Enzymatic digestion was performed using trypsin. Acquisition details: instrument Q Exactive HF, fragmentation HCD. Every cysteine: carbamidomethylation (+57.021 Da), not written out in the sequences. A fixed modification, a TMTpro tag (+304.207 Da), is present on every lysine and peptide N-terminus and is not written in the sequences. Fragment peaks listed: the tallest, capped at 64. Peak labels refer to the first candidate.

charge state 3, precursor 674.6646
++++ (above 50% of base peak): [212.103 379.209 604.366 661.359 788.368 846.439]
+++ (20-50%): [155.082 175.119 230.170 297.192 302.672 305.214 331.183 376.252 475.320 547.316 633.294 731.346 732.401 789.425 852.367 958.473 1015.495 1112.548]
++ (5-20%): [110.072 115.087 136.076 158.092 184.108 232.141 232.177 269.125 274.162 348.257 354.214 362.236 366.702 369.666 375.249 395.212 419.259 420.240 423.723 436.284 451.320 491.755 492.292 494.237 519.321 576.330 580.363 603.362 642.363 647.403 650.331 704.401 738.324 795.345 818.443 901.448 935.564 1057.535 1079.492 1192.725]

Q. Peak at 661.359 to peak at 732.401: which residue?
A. They sit 71.042 apart, and that matches alanine (A) (residue mass 71.037).

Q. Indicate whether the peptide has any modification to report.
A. Yes, namely oxidation on M16.

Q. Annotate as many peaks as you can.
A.
y1-NH3	158.092
y1	175.119
int. GGP	212.103
y2	232.141
int. GGPG	269.125
whole tag	305.214
b1	362.236
y6(2+)	369.666
y3	379.209
b2	419.259
y4	494.237
a3	519.321
b3	547.316
b5	661.359
a6	704.401
y7-CH4SO	731.346
b6	732.401
y6	738.324
y8-CH4SO	788.368
b7	789.425
y7	795.345
a8	818.443
b8	846.439
y8	852.367
y9-CH4SO	901.448
y10-CH4SO	958.473
y11-CH4SO	1015.495
b11	1057.535
y11	1079.492
y12-CH4SO	1112.548

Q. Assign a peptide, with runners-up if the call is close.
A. GGQGGAGGPGGLGGPM[Oxidation]DFGR
Estimated confidence: near certain
Could also be: -

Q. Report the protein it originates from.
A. ATP-dependent zinc metalloprotease FTSH 5, chloroplastic (FTSH5, Q9FH02), residues 215 to 234 (not unique: other genes encoding it, 3).

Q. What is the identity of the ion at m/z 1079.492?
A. m/z 1079.492 is identified as y11, representing the last 11 residues (GGLGGPMDFGR), charge 1+.

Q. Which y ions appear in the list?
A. y1, y2, y3, y4, y6, y7, y8 and y11.

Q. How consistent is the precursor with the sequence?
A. Error +0.5 ppm vs. calculated m/z 674.6643.